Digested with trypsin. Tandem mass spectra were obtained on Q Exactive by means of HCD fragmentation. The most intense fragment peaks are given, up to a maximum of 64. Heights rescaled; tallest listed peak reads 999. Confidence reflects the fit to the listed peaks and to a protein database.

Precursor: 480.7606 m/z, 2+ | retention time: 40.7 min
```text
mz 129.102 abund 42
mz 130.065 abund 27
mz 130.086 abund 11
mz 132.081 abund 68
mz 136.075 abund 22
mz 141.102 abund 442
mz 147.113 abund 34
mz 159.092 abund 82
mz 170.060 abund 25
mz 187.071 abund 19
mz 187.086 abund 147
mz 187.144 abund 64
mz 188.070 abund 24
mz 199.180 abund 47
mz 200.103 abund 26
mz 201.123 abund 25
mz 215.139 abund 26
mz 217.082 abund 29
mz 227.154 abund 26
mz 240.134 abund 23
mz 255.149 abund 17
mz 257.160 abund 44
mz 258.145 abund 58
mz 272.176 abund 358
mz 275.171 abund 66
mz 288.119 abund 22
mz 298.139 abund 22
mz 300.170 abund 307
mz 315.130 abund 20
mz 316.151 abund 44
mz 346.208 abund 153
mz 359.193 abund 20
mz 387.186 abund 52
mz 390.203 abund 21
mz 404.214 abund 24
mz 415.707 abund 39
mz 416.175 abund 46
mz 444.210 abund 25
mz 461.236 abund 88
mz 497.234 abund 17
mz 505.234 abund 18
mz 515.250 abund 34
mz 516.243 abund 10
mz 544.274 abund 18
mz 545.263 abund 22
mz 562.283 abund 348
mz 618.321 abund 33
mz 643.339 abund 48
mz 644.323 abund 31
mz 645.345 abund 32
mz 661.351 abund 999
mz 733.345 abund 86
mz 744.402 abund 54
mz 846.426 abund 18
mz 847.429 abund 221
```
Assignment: LWVTDAQK, probability 99%
Mods: none | Formula: C44H69N11O13 | Calculated mass: 959.5076 Da | Mass error: -1.0 ppm | Explained intensity: 71% | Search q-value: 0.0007
Fragment assignments:
```text
mz 129.102 abund 42 "y1-H2O"
mz 130.065 abund 27 "unknown"
mz 130.086 abund 11 "y1-NH3"
mz 132.081 abund 68 "unknown"
mz 136.075 abund 22 "unknown"
mz 141.102 abund 442 "unknown"
mz 147.113 abund 34 "y1"
mz 159.092 abund 82 "imm. W"
mz 170.060 abund 25 "unknown"
mz 187.071 abund 19 "int DA"
mz 187.086 abund 147 "unknown"
mz 187.144 abund 64 "unknown"
mz 188.070 abund 24 "unknown"
mz 199.180 abund 47 "unknown"
mz 200.103 abund 26 "int AQ"
mz 201.123 abund 25 "int VT"
mz 215.139 abund 26 "unknown"
mz 217.082 abund 29 "int TD"
mz 227.154 abund 26 "unknown"
mz 240.134 abund 23 "unknown"
mz 255.149 abund 17 "unknown"
mz 257.160 abund 44 "y2-H2O"
mz 258.145 abund 58 "y2-NH3"
mz 272.176 abund 358 "a2"
mz 275.171 abund 66 "y2"
mz 288.119 abund 22 "int TDA"
mz 298.139 abund 22 "int VTD-H2O"
mz 300.170 abund 307 "b2"
mz 315.130 abund 20 "int DAQ"
mz 316.151 abund 44 "int VTD"
mz 346.208 abund 153 "y3"
mz 359.193 abund 20 "unknown"
mz 387.186 abund 52 "int VTDA"
mz 390.203 abund 21 "unknown"
mz 404.214 abund 24 "unknown"
mz 415.707 abund 39 "y7-NH3 2+"
mz 416.175 abund 46 "int TDAQ"
mz 444.210 abund 25 "y4-NH3"
mz 461.236 abund 88 "y4"
mz 497.234 abund 17 "unknown"
mz 505.234 abund 18 "unknown"
mz 515.250 abund 34 "unknown"
mz 516.243 abund 10 "unknown"
mz 544.274 abund 18 "y5-H2O"
mz 545.263 abund 22 "unknown"
mz 562.283 abund 348 "y5"
mz 618.321 abund 33 "unknown"
mz 643.339 abund 48 "y6-H2O"
mz 644.323 abund 31 "y6-NH3"
mz 645.345 abund 32 "unknown"
mz 661.351 abund 999 "y6"
mz 733.345 abund 86 "unknown"
mz 744.402 abund 54 "unknown"
mz 846.426 abund 18 "unknown"
mz 847.429 abund 221 "y7"
```